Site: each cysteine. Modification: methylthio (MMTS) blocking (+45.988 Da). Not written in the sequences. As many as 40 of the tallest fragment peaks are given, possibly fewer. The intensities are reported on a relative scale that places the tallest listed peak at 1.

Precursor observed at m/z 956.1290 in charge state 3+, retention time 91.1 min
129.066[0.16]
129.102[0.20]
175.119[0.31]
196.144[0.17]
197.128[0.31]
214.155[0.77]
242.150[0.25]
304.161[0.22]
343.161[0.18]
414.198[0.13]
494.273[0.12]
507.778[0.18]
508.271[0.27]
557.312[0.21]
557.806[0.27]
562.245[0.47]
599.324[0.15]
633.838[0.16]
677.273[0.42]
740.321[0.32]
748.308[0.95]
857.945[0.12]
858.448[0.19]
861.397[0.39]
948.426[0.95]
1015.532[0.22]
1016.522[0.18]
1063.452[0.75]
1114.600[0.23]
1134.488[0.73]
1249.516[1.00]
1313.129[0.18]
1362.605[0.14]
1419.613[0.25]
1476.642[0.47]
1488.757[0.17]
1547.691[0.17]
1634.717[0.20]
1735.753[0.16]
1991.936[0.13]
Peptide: QIGLNNVHGVVTSAGGLDADSIADEEER (99%)
Modifications: none; Calculated monoisotopic mass: 2865.3741 Da; Backbone bonds with an ion: 17 of 27; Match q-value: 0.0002; Precursor neutral mass: 2865.365 Da
Ion assignments:
| m/z | ion |
|---|---|
| 175.119 | y(1)+ |
| 304.161 | y(2)+ |
| 562.245 | y(4)+ |
| 677.273 | y(5)+ |
| 748.308 | y(6)+ |
| 861.397 | y(7)+ |
| 948.426 | y(8)+ |
| 1063.452 | y(9)+ |
| 1134.488 | y(10)+ |
| 1249.516 | y(11)+ |
| 1362.605 | y(12)+ |
| 1419.613 | y(13)+ |
| 1476.642 | y(14)+ |
| 1547.691 | y(15)+ |
| 1634.717 | y(16)+ |
| 1735.753 | y(17)+ |
| 1313.129 | y(26)++ |
| 242.150 | b(2)+ |
| 858.448 | b(8)-H2O+ |
| 1015.532 | b(10)-NH3+ |
| 507.778 | b(10)-H2O++ |
| 508.271 | b(10)-NH3++ |
| 1114.600 | b(11)-NH3+ |
| 557.312 | b(11)-H2O++ |
| 557.806 | b(11)-NH3++ |
| 857.945 | b(18)-H2O++ |
| 214.155 | a(2)+ |
| 129.066 | internal AG |
| 343.161 | internal GGLD |

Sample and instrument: Organism: Marchantia polymorpha. The digest was prepared with trypsin. Precursors were fragmented using HCD; instrument: Orbitrap Exploris 480.